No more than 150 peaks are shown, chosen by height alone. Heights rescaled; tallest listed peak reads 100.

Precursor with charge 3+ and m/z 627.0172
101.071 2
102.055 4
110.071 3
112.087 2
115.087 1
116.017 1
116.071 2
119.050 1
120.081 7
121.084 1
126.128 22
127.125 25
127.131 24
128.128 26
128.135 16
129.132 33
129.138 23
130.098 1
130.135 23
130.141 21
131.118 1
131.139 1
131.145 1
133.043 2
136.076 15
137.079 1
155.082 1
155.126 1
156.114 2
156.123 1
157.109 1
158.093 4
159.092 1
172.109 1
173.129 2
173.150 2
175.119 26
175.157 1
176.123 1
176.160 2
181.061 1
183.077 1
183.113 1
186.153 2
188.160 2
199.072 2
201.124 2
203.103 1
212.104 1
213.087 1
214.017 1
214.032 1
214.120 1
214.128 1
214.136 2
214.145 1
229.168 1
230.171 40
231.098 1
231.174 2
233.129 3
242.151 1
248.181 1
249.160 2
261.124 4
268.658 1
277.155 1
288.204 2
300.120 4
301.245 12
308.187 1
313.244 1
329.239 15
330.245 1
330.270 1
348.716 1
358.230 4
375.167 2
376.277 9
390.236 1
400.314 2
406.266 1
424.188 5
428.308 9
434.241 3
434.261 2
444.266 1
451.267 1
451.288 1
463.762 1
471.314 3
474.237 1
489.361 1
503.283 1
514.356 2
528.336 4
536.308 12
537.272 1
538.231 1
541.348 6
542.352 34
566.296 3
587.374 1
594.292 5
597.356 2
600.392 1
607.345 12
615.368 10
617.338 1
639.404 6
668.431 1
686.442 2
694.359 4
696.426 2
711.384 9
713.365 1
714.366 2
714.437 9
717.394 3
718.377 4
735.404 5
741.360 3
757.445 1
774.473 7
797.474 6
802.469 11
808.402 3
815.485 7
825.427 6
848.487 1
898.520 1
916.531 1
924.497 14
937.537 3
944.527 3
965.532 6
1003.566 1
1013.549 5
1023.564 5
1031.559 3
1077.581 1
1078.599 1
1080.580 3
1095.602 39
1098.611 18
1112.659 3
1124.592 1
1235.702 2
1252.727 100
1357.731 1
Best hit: [TMT6plex]-QIGSVTESLQAC[Carbamidomethyl]K[TMT6plex] (75%); [TMT6plex]-QIGSVTESIQAC[Carbamidomethyl]K[TMT6plex] (20%)
Peak labels under the best match: 101.071 -> imm(Q), 102.055 -> imm(E), 126.128 -> reporter ion, 127.125 -> reporter ion, 127.131 -> reporter ion, 128.128 -> reporter ion, 128.135 -> reporter ion, 129.132 -> reporter ion, 129.138 -> reporter ion, 130.135 -> reporter ion, 130.141 -> reporter ion, 131.139 -> reporter ion, 131.145 -> reporter ion, 133.043 -> imm(C(cam)), 230.171 -> whole tag, 231.174 -> whole tag 13C, 268.658 -> y2++, 358.230 -> b1+, 376.277 -> y1+, 471.314 -> b2+, 528.336 -> b3+, 536.308 -> y2+, 587.374 -> a4+, 597.356 -> b4-H2O+, 607.345 -> y3+, 615.368 -> b4+, 686.442 -> a5+, 696.426 -> b5-H2O+, 714.437 -> b5+, 717.394 -> y4-H2O+, 718.377 -> y4-NH3+, 735.404 -> y4+, 797.474 -> b6-H2O+, 815.485 -> b6+, 848.487 -> y5+, 916.531 -> a7+, 944.527 -> b7+, 1003.566 -> a8+, 1013.549 -> b8-H2O+, 1031.559 -> b8+

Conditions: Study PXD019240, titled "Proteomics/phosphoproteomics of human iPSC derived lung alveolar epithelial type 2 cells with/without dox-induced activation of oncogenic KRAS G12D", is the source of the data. The material is from Homo sapiens. The sample: strain: iPSC line with NKX2-1 GFP and SFTPC tdTomato reporters; material: iPSC-derived alveolar epithelial type 2 cells; genotype: doxycycline-inducible KRAS G12D in AAVS1; extract: whole proteome; tmt mix: doxycycline vs vehicle. The protease used was trypsin. The peptides were measured on Q Exactive HF-X. Peaks come from MaxQuant's processed lists, in which most multiply charged fragments are given as 1+.